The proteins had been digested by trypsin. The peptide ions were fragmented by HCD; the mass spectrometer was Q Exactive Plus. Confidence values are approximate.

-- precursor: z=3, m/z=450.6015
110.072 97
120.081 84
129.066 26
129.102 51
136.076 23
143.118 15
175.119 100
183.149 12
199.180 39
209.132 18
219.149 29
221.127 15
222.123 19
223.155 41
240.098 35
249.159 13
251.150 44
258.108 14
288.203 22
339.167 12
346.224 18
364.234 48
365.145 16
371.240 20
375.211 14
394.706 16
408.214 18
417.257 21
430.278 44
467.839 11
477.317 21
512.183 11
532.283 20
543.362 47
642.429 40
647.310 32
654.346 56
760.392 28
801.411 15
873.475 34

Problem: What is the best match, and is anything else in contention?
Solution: LLHIIIDDNKR
ID confidence: 0.99

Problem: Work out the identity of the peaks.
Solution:
175.12 → y1
417.26 → y3
209.13 → y3 2+
532.28 → y4
647.31 → y5
760.39 → y6
873.48 → y7
375.21 → y9 3+
364.23 → b3
477.32 → b4
346.22 → b3-H2O
199.18 → a2
110.07 → imm H